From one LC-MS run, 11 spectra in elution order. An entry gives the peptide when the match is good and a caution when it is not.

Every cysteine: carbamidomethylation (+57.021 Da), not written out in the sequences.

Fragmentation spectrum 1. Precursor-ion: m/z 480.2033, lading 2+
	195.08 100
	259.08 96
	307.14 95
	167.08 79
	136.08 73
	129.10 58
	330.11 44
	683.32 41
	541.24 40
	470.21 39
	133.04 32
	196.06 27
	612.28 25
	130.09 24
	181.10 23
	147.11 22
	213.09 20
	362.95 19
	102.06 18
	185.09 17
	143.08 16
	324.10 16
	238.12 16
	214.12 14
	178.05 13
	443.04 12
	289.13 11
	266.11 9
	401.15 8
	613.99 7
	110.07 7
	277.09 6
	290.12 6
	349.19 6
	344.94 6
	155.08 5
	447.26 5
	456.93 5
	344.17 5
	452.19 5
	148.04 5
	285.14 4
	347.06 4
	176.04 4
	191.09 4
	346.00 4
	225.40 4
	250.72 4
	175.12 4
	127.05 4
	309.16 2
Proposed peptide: EM(ox)AAAYCK [very high, 99%]
Matched peaks:
	195.08 100 = n/a
	259.08 96 = b(2)-H2O
	307.14 95 = y(2)
	167.08 79 = n/a
	136.08 73 = immonium Y
	129.10 58 = y(1)-H2O
	330.11 44 = b(3)-H2O
	683.32 41 = y(6)
	541.24 40 = y(4)
	470.21 39 = y(3)
	133.04 32 = immonium C(cam)
	196.06 27 = n/a
	612.28 25 = y(5)
	130.09 24 = y(1)-NH3
	181.10 23 = n/a
	147.11 22 = y(1)
	213.09 20 = b(2)-CH4SO
	362.95 19 = n/a
	102.06 18 = a(1)
	185.09 17 = n/a
	143.08 16 = internal-AA
	324.10 16 = internal-YC
	238.12 16 = n/a
	214.12 14 = internal-AAA
	178.05 13 = n/a
	443.04 12 = n/a
	289.13 11 = y(2)-H2O
	266.11 9 = n/a
	401.15 8 = b(4)-H2O
	613.99 7 = n/a
	110.07 7 = n/a
	277.09 6 = b(2)
	290.12 6 = y(2)-NH3
	349.19 6 = n/a
	344.94 6 = n/a
	155.08 5 = n/a
	447.26 5 = n/a
	456.93 5 = n/a
	344.17 5 = n/a
	452.19 5 = n/a
	148.04 5 = n/a
	285.14 4 = n/a
	347.06 4 = n/a
	176.04 4 = n/a
	191.09 4 = n/a
	346.00 4 = n/a
	225.40 4 = n/a
	250.72 4 = n/a
	175.12 4 = n/a
	127.05 4 = n/a
	309.16 2 = n/a

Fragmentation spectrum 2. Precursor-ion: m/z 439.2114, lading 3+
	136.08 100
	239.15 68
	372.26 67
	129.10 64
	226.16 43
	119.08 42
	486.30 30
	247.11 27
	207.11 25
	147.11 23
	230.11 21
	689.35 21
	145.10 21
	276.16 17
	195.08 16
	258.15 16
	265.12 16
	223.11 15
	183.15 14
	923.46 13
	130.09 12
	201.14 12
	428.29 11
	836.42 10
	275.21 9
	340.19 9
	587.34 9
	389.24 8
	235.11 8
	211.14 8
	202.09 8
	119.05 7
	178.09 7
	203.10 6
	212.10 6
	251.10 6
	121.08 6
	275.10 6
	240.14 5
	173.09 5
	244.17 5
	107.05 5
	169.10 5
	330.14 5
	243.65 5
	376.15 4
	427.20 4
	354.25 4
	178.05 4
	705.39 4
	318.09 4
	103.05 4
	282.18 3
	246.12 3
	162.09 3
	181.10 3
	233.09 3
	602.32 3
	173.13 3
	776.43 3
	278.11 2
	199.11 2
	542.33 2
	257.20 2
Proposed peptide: TQYSFSDDPKK [very high, 99%]
Matched peaks:
	136.08 100 = immonium Y
	239.15 68 = n/a
	372.26 67 = y(3)
	129.10 64 = y(1)-H2O
	226.16 43 = n/a
	119.08 42 = n/a
	486.30 30 = n/a
	247.11 27 = n/a
	207.11 25 = n/a
	147.11 23 = y(1)
	230.11 21 = b(2)
	689.35 21 = y(6)
	145.10 21 = n/a
	276.16 17 = n/a
	195.08 16 = n/a
	258.15 16 = n/a
	265.12 16 = n/a
	223.11 15 = n/a
	183.15 14 = n/a
	923.46 13 = y(8)
	130.09 12 = y(1)-NH3
	201.14 12 = n/a
	428.29 11 = n/a
	836.42 10 = y(7)
	275.21 9 = y(2)
	340.19 9 = n/a
	587.34 9 = n/a
	389.24 8 = n/a
	235.11 8 = n/a
	211.14 8 = n/a
	202.09 8 = n/a
	119.05 7 = n/a
	178.09 7 = n/a
	203.10 6 = n/a
	212.10 6 = b(2)-H2O
	251.10 6 = n/a
	121.08 6 = n/a
	275.10 6 = n/a
	240.14 5 = n/a
	173.09 5 = n/a
	244.17 5 = n/a
	107.05 5 = n/a
	169.10 5 = n/a
	330.14 5 = n/a
	243.65 5 = n/a
	376.15 4 = b(3)-NH3
	427.20 4 = n/a
	354.25 4 = y(3)-H2O
	178.05 4 = n/a
	705.39 4 = n/a
	318.09 4 = internal-SDD
	103.05 4 = n/a
	282.18 3 = n/a
	246.12 3 = n/a
	162.09 3 = n/a
	181.10 3 = n/a
	233.09 3 = n/a
	602.32 3 = y(5)
	173.13 3 = n/a
	776.43 3 = n/a
	278.11 2 = n/a
	199.11 2 = n/a
	542.33 2 = n/a
	257.20 2 = y(2)-H2O

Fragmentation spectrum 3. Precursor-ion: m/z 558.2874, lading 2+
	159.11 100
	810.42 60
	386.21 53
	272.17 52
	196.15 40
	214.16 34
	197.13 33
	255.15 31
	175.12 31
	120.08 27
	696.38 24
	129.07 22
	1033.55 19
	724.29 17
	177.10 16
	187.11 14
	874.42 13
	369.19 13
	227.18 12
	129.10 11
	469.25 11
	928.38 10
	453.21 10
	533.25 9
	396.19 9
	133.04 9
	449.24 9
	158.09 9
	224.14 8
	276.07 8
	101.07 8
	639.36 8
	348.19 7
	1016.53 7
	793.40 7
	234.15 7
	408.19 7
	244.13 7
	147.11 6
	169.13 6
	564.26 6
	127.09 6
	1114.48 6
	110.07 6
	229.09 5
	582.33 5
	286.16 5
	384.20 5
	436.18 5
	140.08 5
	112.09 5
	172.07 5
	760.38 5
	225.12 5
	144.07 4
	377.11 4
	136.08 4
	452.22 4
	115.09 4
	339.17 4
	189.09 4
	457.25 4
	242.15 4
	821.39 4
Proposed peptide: QINGGLM(ox)PGGR [very high, 99%]
Matched peaks:
	159.11 100 = n/a
	810.42 60 = y(9)-CH4SO
	386.21 53 = y(4)
	272.17 52 = n/a
	196.15 40 = n/a
	214.16 34 = a(2)
	197.13 33 = n/a
	255.15 31 = n/a
	175.12 31 = y(1)
	120.08 27 = n/a
	696.38 24 = y(8)-CH4SO
	129.07 22 = n/a
	1033.55 19 = n/a
	724.29 17 = n/a
	177.10 16 = n/a
	187.11 14 = n/a
	874.42 13 = y(9)
	369.19 13 = y(4)-NH3
	227.18 12 = n/a
	129.10 11 = n/a
	469.25 11 = y(5)-CH4SO
	928.38 10 = n/a
	453.21 10 = b(5)-NH3
	533.25 9 = y(5)
	396.19 9 = b(4)-NH3
	133.04 9 = n/a
	449.24 9 = n/a
	158.09 9 = y(1)-NH3
	224.14 8 = b(2)-H2O
	276.07 8 = n/a
	101.07 8 = a(1)
	639.36 8 = y(7)-CH4SO
	348.19 7 = n/a
	1016.53 7 = n/a
	793.40 7 = n/a
	234.15 7 = n/a
	408.19 7 = n/a
	244.13 7 = n/a
	147.11 6 = n/a
	169.13 6 = n/a
	564.26 6 = n/a
	127.09 6 = n/a
	1114.48 6 = n/a
	110.07 6 = n/a
	229.09 5 = internal-NGG
	582.33 5 = y(6)-CH4SO
	286.16 5 = n/a
	384.20 5 = n/a
	436.18 5 = n/a
	140.08 5 = n/a
	112.09 5 = immonium R-NH3
	172.07 5 = n/a
	760.38 5 = y(8)
	225.12 5 = b(2)-NH3
	144.07 4 = n/a
	377.11 4 = n/a
	136.08 4 = n/a
	452.22 4 = b(5)-H2O
	115.09 4 = n/a
	339.17 4 = b(3)-NH3
	189.09 4 = n/a
	457.25 4 = n/a
	242.15 4 = b(2)
	821.39 4 = n/a

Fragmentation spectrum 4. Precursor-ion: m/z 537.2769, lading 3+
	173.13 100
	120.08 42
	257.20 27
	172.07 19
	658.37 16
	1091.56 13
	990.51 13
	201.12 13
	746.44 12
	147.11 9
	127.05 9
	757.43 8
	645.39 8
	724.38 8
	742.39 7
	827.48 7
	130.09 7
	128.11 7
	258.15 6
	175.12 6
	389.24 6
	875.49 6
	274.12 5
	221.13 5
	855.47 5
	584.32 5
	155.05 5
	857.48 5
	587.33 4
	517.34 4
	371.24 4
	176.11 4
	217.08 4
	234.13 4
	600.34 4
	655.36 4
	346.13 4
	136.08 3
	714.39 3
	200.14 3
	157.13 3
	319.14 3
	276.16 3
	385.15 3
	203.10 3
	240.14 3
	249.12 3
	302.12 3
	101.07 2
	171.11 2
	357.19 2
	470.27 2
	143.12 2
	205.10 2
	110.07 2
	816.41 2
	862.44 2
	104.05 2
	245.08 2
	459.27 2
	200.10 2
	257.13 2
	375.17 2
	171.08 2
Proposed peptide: SLGNFTDETGAKLEK [very high, 99%]
Matched peaks:
	173.13 100 = a(2)
	120.08 42 = immonium F
	257.20 27 = n/a
	172.07 19 = internal-GN
	658.37 16 = n/a
	1091.56 13 = y(10)
	990.51 13 = y(9)
	201.12 13 = b(2)
	746.44 12 = y(7)
	147.11 9 = y(1)
	127.05 9 = n/a
	757.43 8 = n/a
	645.39 8 = y(6)
	724.38 8 = n/a
	742.39 7 = n/a
	827.48 7 = n/a
	130.09 7 = y(1)-NH3
	128.11 7 = n/a
	258.15 6 = b(3)
	175.12 6 = n/a
	389.24 6 = y(3)
	875.49 6 = y(8)
	274.12 5 = n/a
	221.13 5 = internal-FT-CO
	855.47 5 = n/a
	584.32 5 = n/a
	155.05 5 = n/a
	857.48 5 = y(8)-H2O
	587.33 4 = n/a
	517.34 4 = y(4)
	371.24 4 = n/a
	176.11 4 = n/a
	217.08 4 = internal-TD
	234.13 4 = n/a
	600.34 4 = n/a
	655.36 4 = n/a
	346.13 4 = n/a
	136.08 3 = n/a
	714.39 3 = n/a
	200.14 3 = internal-AK
	157.13 3 = n/a
	319.14 3 = internal-GNF
	276.16 3 = y(2)
	385.15 3 = n/a
	203.10 3 = n/a
	240.14 3 = b(3)-H2O
	249.12 3 = internal-FT
	302.12 3 = n/a
	101.07 2 = n/a
	171.11 2 = internal-LG
	357.19 2 = n/a
	470.27 2 = n/a
	143.12 2 = internal-LG-CO
	205.10 2 = n/a
	110.07 2 = n/a
	816.41 2 = n/a
	862.44 2 = n/a
	104.05 2 = n/a
	245.08 2 = internal-DE
	459.27 2 = n/a
	200.10 2 = n/a
	257.13 2 = n/a
	375.17 2 = n/a
	171.08 2 = n/a
Another precursor seems to contribute: RAELNASLVAQNVAR/3 at m/z 537.97, with y(1) 175.12, b(3) 357.19, y(4) 459.27, b(4) 470.27, b(5) 584.32, y(5) 587.33, b(6) 655.36, y(6) 658.37, b(7) 742.39, y(7) 757.43, b(8) 855.47

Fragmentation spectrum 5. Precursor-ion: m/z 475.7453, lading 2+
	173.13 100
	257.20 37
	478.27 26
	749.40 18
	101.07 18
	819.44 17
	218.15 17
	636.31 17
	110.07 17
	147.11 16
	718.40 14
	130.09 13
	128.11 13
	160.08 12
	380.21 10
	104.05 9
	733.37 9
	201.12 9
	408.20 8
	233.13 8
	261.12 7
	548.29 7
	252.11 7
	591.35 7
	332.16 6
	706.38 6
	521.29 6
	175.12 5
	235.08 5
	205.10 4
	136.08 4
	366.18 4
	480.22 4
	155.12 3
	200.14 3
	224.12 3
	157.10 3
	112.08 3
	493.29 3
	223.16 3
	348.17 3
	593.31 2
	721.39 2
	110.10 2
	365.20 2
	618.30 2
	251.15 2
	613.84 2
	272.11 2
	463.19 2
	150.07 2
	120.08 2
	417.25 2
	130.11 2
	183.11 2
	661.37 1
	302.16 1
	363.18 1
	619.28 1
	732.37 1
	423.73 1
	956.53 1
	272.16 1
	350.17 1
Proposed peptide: MTGLMLER [high, 90%]
Matched peaks:
	173.13 100 = n/a
	257.20 37 = n/a
	478.27 26 = n/a
	749.40 18 = n/a
	101.07 18 = n/a
	819.44 17 = y(7)
	218.15 17 = n/a
	636.31 17 = n/a
	110.07 17 = n/a
	147.11 16 = n/a
	718.40 14 = y(6)
	130.09 13 = n/a
	128.11 13 = n/a
	160.08 12 = n/a
	380.21 10 = n/a
	104.05 9 = immonium M
	733.37 9 = n/a
	201.12 9 = n/a
	408.20 8 = n/a
	233.13 8 = n/a
	261.12 7 = n/a
	548.29 7 = y(4)
	252.11 7 = n/a
	591.35 7 = n/a
	332.16 6 = n/a
	706.38 6 = n/a
	521.29 6 = n/a
	175.12 5 = y(1)
	235.08 5 = n/a
	205.10 4 = a(2)
	136.08 4 = n/a
	366.18 4 = n/a
	480.22 4 = n/a
	155.12 3 = n/a
	200.14 3 = n/a
	224.12 3 = n/a
	157.10 3 = n/a
	112.08 3 = n/a
	493.29 3 = n/a
	223.16 3 = n/a
	348.17 3 = n/a
	593.31 2 = n/a
	721.39 2 = n/a
	110.10 2 = n/a
	365.20 2 = n/a
	618.30 2 = n/a
	251.15 2 = n/a
	613.84 2 = n/a
	272.11 2 = b(3)-H2O
	463.19 2 = n/a
	150.07 2 = n/a
	120.08 2 = n/a
	417.25 2 = y(3)
	130.11 2 = n/a
	183.11 2 = n/a
	661.37 1 = y(5)
	302.16 1 = n/a
	363.18 1 = n/a
	619.28 1 = n/a
	732.37 1 = n/a
	423.73 1 = n/a
	956.53 1 = n/a
	272.16 1 = n/a
	350.17 1 = n/a
Another precursor seems to contribute: TVGVNHIDIPYAK/3 at m/z 476.26, with y(1) 147.11, b(2) 201.12, y(2) 218.15, y(4) 478.27, y(5) 591.35, y(6) 706.38, y(8) 956.53

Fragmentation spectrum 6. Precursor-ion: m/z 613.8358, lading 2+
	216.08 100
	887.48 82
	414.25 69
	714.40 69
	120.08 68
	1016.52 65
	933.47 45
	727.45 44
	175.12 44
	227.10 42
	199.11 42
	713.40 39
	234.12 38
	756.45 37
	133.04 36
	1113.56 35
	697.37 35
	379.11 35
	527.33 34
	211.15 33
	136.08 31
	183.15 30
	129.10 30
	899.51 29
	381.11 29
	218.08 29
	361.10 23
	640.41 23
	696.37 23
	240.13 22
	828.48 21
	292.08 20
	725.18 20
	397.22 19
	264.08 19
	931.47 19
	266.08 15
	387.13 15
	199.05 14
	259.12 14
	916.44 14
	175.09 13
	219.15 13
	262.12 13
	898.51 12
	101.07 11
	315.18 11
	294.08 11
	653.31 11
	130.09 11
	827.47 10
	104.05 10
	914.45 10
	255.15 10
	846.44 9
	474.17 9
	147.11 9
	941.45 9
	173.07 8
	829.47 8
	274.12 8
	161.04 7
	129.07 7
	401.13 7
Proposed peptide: IPECSIIPAAR [very high, 99%]
Matched peaks:
	216.08 100 = n/a
	887.48 82 = y(8)
	414.25 69 = y(4)
	714.40 69 = n/a
	120.08 68 = n/a
	1016.52 65 = y(9)
	933.47 45 = n/a
	727.45 44 = y(7)
	175.12 44 = y(1)
	227.10 42 = n/a
	199.11 42 = n/a
	713.40 39 = n/a
	234.12 38 = n/a
	756.45 37 = n/a
	133.04 36 = immonium C(cam)
	1113.56 35 = y(10)
	697.37 35 = n/a
	379.11 35 = n/a
	527.33 34 = y(5)
	211.15 33 = b(2)
	136.08 31 = n/a
	183.15 30 = a(2)
	129.10 30 = n/a
	899.51 29 = n/a
	381.11 29 = n/a
	218.08 29 = n/a
	361.10 23 = n/a
	640.41 23 = y(6)
	696.37 23 = n/a
	240.13 22 = internal-PAA
	828.48 21 = n/a
	292.08 20 = n/a
	725.18 20 = n/a
	397.22 19 = y(4)-NH3
	264.08 19 = n/a
	931.47 19 = n/a
	266.08 15 = n/a
	387.13 15 = n/a
	199.05 14 = n/a
	259.12 14 = n/a
	916.44 14 = n/a
	175.09 13 = n/a
	219.15 13 = n/a
	262.12 13 = n/a
	898.51 12 = n/a
	101.07 11 = n/a
	315.18 11 = n/a
	294.08 11 = n/a
	653.31 11 = n/a
	130.09 11 = n/a
	827.47 10 = n/a
	104.05 10 = n/a
	914.45 10 = n/a
	255.15 10 = n/a
	846.44 9 = n/a
	474.17 9 = internal-PECS
	147.11 9 = n/a
	941.45 9 = n/a
	173.07 8 = n/a
	829.47 8 = n/a
	274.12 8 = n/a
	161.04 7 = n/a
	129.07 7 = n/a
	401.13 7 = n/a

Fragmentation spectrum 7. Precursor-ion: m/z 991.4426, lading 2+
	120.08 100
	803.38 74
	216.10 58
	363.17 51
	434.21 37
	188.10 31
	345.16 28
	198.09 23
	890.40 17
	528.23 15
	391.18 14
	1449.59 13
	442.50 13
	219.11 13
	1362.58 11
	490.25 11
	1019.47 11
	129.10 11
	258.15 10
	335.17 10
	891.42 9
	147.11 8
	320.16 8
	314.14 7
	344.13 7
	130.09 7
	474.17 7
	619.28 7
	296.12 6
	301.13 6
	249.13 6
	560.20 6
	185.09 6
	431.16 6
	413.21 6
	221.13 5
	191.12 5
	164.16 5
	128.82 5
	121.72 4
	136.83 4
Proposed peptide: NTFAVSPMDESPSEVDEK [very high, 99%]
Matched peaks:
	120.08 100 = n/a
	803.38 74 = y(7)
	216.10 58 = b(2)
	363.17 51 = b(3)
	434.21 37 = b(4)
	188.10 31 = a(2)
	345.16 28 = b(3)-H2O
	198.09 23 = b(2)-H2O
	890.40 17 = n/a
	528.23 15 = internal-PSEVD
	391.18 14 = y(3)
	1449.59 13 = n/a
	442.50 13 = n/a
	219.11 13 = internal-FA
	1362.58 11 = y(12)
	490.25 11 = y(4)
	1019.47 11 = n/a
	129.10 11 = y(1)-H2O
	258.15 10 = y(2)-H2O
	335.17 10 = a(3)
	891.42 9 = n/a
	147.11 8 = y(1)
	320.16 8 = internal-TFA
	314.14 7 = internal-ESP
	344.13 7 = internal-PMD
	130.09 7 = y(1)-NH3
	474.17 7 = n/a
	619.28 7 = n/a
	296.12 6 = internal-ESP-H2O
	301.13 6 = n/a
	249.13 6 = internal-TF
	560.20 6 = n/a
	185.09 6 = internal-SP
	431.16 6 = internal-SPMD
	413.21 6 = n/a
	221.13 5 = internal-TF-CO
	191.12 5 = internal-FA-CO
	164.16 5 = n/a
	128.82 5 = n/a
	121.72 4 = n/a
	136.83 4 = n/a

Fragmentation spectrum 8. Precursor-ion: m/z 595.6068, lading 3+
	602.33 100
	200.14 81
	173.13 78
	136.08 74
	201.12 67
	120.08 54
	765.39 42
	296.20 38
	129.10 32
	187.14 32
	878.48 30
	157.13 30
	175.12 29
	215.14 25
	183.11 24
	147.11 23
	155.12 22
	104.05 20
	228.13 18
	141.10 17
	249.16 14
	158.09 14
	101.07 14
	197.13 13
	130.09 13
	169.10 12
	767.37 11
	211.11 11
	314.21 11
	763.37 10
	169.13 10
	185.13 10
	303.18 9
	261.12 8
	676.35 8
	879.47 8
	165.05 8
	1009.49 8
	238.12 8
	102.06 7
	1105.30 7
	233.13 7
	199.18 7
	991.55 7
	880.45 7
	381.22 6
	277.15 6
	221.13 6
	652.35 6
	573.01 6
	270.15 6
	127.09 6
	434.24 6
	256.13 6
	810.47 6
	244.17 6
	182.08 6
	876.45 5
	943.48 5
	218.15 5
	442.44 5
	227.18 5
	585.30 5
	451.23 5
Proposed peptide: MSGVTGDNM(ox)LSLMEQR [moderate, 70%]; alternatively M(ox)SGVTGDNMLSLMEQR [very low, 20%]
Matched peaks, assuming the first:
	602.33 100 = n/a
	200.14 81 = n/a
	173.13 78 = n/a
	136.08 74 = n/a
	201.12 67 = n/a
	120.08 54 = n/a
	765.39 42 = n/a
	296.20 38 = n/a
	129.10 32 = n/a
	187.14 32 = n/a
	878.48 30 = n/a
	157.13 30 = n/a
	175.12 29 = y(1)
	215.14 25 = n/a
	183.11 24 = n/a
	147.11 23 = n/a
	155.12 22 = n/a
	104.05 20 = immonium M
	228.13 18 = n/a
	141.10 17 = n/a
	249.16 14 = n/a
	158.09 14 = y(1)-NH3
	101.07 14 = immonium Q
	197.13 13 = n/a
	130.09 13 = n/a
	169.10 12 = n/a
	767.37 11 = n/a
	211.11 11 = n/a
	314.21 11 = n/a
	763.37 10 = y(6)
	169.13 10 = n/a
	185.13 10 = n/a
	303.18 9 = y(2)
	261.12 8 = n/a
	676.35 8 = y(5)
	879.47 8 = n/a
	165.05 8 = n/a
	1009.49 8 = n/a
	238.12 8 = n/a
	102.06 7 = immonium E
	1105.30 7 = n/a
	233.13 7 = n/a
	199.18 7 = n/a
	991.55 7 = n/a
	880.45 7 = n/a
	381.22 6 = n/a
	277.15 6 = n/a
	221.13 6 = n/a
	652.35 6 = n/a
	573.01 6 = n/a
	270.15 6 = n/a
	127.09 6 = n/a
	434.24 6 = n/a
	256.13 6 = n/a
	810.47 6 = n/a
	244.17 6 = n/a
	182.08 6 = n/a
	876.45 5 = y(7)
	943.48 5 = n/a
	218.15 5 = n/a
	442.44 5 = n/a
	227.18 5 = n/a
	585.30 5 = n/a
	451.23 5 = n/a

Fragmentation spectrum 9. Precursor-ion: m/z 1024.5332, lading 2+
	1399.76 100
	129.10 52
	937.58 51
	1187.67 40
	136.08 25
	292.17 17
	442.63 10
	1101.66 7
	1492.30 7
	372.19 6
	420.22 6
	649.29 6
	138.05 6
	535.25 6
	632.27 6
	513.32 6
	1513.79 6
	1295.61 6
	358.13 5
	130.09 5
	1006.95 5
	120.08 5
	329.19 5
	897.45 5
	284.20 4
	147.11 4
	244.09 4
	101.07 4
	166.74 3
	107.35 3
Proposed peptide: YKQDNPDSYPLTILAGPR [high, 90%]
Matched peaks:
	1399.76 100 = y(13)
	129.10 52 = n/a
	937.58 51 = y(9)
	1187.67 40 = y(11)
	136.08 25 = immonium Y
	292.17 17 = b(2)
	442.63 10 = n/a
	1101.66 7 = n/a
	1492.30 7 = n/a
	372.19 6 = internal-KQD
	420.22 6 = b(3)
	649.29 6 = b(5)
	138.05 6 = n/a
	535.25 6 = b(4)
	632.27 6 = b(5)-NH3
	513.32 6 = y(5)
	1513.79 6 = y(14)
	1295.61 6 = n/a
	358.13 5 = internal-QDN
	130.09 5 = n/a
	1006.95 5 = n/a
	120.08 5 = n/a
	329.19 5 = y(3)
	897.45 5 = n/a
	284.20 4 = n/a
	147.11 4 = n/a
	244.09 4 = internal-QD
	101.07 4 = immonium Q
	166.74 3 = n/a
	107.35 3 = n/a

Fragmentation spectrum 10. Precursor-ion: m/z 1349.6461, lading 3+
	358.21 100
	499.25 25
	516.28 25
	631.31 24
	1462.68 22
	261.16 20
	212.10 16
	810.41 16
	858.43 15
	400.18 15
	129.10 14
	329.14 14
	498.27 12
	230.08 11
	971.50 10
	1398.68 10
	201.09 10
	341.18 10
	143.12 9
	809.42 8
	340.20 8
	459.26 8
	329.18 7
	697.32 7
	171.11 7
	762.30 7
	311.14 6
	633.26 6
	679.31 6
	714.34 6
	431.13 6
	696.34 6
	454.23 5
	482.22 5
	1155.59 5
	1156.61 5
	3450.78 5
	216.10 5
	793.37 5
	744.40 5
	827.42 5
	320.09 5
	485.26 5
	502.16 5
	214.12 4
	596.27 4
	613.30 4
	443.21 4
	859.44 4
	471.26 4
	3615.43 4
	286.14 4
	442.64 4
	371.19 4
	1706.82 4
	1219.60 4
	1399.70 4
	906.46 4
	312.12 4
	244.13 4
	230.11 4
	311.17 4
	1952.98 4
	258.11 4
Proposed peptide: AVDNVNTIIAEELEGM(ox)DALEQAEIDQTM(ox)LNLDGTPNK [high, 90%]
Matched peaks:
	358.21 100 = y(3)
	499.25 25 = b(5)
	516.28 25 = y(5)
	631.31 24 = y(6)
	1462.68 22 = y(13)
	261.16 20 = y(2)
	212.10 16 = internal-PN
	810.41 16 = b(8)-NH3
	858.43 15 = y(8)
	400.18 15 = b(4)
	129.10 14 = y(1)-H2O
	329.14 14 = internal-VDN
	498.27 12 = y(5)-H2O
	230.08 11 = internal-DN
	971.50 10 = y(9)
	1398.68 10 = n/a
	201.09 10 = internal-AE
	341.18 10 = y(3)-NH3
	143.12 9 = a(2)
	809.42 8 = b(8)-H2O
	340.20 8 = y(3)-H2O
	459.26 8 = y(4)
	329.18 7 = internal-NTI
	697.32 7 = b(7)-NH3
	171.11 7 = b(2)
	762.30 7 = n/a
	311.14 6 = n/a
	633.26 6 = n/a
	679.31 6 = n/a
	714.34 6 = b(7)
	431.13 6 = n/a
	696.34 6 = b(7)-H2O
	454.23 5 = n/a
	482.22 5 = b(5)-NH3
	1155.59 5 = n/a
	1156.61 5 = n/a
	3450.78 5 = n/a
	216.10 5 = internal-NT
	793.37 5 = n/a
	744.40 5 = y(7)
	827.42 5 = b(8)
	320.09 5 = internal-GM(ox)D
	485.26 5 = n/a
	502.16 5 = n/a
	214.12 4 = internal-NV
	596.27 4 = b(6)-NH3
	613.30 4 = b(6)
	443.21 4 = n/a
	859.44 4 = n/a
	471.26 4 = a(5)
	3615.43 4 = n/a
	286.14 4 = b(3)
	442.64 4 = n/a
	371.19 4 = internal-LEQ
	1706.82 4 = n/a
	1219.60 4 = y(11)
	1399.70 4 = n/a
	906.46 4 = n/a
	312.12 4 = n/a
	244.13 4 = y(2)-NH3
	230.11 4 = internal-QT
	311.17 4 = internal-NTI-H2O
	1952.98 4 = n/a
	258.11 4 = internal-EQ

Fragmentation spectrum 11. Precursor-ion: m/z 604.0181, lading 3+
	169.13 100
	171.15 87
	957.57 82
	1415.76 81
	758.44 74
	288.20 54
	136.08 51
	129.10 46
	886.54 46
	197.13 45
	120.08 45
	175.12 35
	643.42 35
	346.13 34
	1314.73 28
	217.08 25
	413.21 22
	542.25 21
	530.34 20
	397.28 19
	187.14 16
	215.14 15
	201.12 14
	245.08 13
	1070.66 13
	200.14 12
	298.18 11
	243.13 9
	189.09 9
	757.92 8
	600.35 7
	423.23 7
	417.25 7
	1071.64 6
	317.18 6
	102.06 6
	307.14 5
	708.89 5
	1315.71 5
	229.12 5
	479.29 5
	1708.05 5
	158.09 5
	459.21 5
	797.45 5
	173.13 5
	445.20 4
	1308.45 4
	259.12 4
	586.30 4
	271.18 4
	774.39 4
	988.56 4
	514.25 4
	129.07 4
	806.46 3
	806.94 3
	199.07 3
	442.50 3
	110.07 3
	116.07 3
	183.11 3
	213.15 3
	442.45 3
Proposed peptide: VVPVTDEIAKDILEIR [very high, 99%]
Matched peaks:
	169.13 100 = internal-VP-CO
	171.15 87 = a(2)
	957.57 82 = y(8)
	1415.76 81 = y(12)
	758.44 74 = y(6)
	288.20 54 = y(2)
	136.08 51 = n/a
	129.10 46 = n/a
	886.54 46 = y(7)
	197.13 45 = internal-VP
	120.08 45 = n/a
	175.12 35 = y(1)
	643.42 35 = y(5)
	346.13 34 = internal-TDE
	1314.73 28 = y(11)
	217.08 25 = internal-TD
	413.21 22 = internal-PVTD
	542.25 21 = internal-PVTDE
	530.34 20 = y(4)
	397.28 19 = n/a
	187.14 16 = n/a
	215.14 15 = internal-EI-CO
	201.12 14 = internal-VT
	245.08 13 = internal-DE
	1070.66 13 = y(9)
	200.14 12 = internal-AK
	298.18 11 = internal-PVT
	243.13 9 = internal-EI
	189.09 9 = internal-TD-CO
	757.92 8 = y(13)++
	600.35 7 = y(10)++
	423.23 7 = n/a
	417.25 7 = y(3)
	1071.64 6 = n/a
	317.18 6 = n/a
	102.06 6 = immonium E
	307.14 5 = n/a
	708.89 5 = n/a
	1315.71 5 = n/a
	229.12 5 = internal-DI
	479.29 5 = y(8)++
	1708.05 5 = n/a
	158.09 5 = y(1)-NH3
	459.21 5 = internal-TDEI
	797.45 5 = y(14)-H2O++
	173.13 5 = internal-VT-CO
	445.20 4 = internal-VTDE
	1308.45 4 = n/a
	259.12 4 = n/a
	586.30 4 = n/a
	271.18 4 = y(2)-NH3
	774.39 4 = n/a
	988.56 4 = n/a
	514.25 4 = n/a
	129.07 4 = n/a
	806.46 3 = y(14)++
	806.94 3 = n/a
	199.07 3 = internal-TD-H2O
	442.50 3 = n/a
	110.07 3 = n/a
	116.07 3 = n/a
	183.11 3 = internal-VT-H2O
	213.15 3 = n/a
	442.45 3 = n/a

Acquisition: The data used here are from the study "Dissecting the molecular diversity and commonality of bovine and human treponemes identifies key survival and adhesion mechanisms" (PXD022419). Conditions of this sample: organism: Treponema sp. T19; material: cell pellet. The proteins were cleaved with trypsin. The mass spectrometer used for acquisition was Q Exactive.